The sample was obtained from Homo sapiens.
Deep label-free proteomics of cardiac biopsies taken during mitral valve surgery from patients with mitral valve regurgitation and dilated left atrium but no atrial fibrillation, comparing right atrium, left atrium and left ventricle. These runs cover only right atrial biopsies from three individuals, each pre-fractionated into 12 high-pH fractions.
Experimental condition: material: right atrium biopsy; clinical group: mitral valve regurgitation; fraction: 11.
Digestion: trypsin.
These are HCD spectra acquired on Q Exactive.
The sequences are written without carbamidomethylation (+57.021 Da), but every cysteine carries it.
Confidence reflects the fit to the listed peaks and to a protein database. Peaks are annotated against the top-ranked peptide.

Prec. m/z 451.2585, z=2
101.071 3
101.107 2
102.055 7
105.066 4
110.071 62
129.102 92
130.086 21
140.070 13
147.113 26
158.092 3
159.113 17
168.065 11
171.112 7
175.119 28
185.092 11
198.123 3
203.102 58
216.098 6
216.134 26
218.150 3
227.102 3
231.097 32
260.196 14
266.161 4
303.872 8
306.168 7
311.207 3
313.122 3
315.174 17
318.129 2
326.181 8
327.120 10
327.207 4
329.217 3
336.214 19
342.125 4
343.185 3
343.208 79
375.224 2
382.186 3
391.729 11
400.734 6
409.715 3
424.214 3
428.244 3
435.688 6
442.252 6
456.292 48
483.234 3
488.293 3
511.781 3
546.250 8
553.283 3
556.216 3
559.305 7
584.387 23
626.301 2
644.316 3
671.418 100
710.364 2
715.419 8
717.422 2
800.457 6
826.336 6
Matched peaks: 175.119 = y(1) +R, 343.208 = y(3) +PA, 456.292 = y(4) +I, 584.387 = y(5) +K, 671.418 = y(6) +S, 336.214 = y(6)(2+), 800.457 = y(7) +E, 400.734 = y(7)(2+), 231.097 = b(2) +TE, 318.129 = b(3) +S, 559.305 = b(5) +KI, 158.092 = y(1)-17, 326.181 = y(3)-17, 327.207 = y(6)-18(2+), 391.729 = y(7)-18(2+), 710.364 = b(7)-17, 203.102 = a(2), 442.252 = precursor-18(2+), 198.123 = int. SK-18, 216.134 = int. SK, 311.207 = int. SKI-18, 329.217 = int. SKI, 101.107 = K immonium, 102.055 = E immonium
Top candidate: TESKIPAR (99%)
Modifications: none
Molecular formula: C38H68N12O13
Calculated mass: 900.5029 Da
Precursor mass error: -0.5 ppm
Explained intensity: 54%
Cleavages seen: 6 of 7
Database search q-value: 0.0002
From protein: Dysferlin (DYSF, O75923)
Location: 1898-1905
Protein's organism: Homo sapiens
Measured neutral mass: 900.502 Da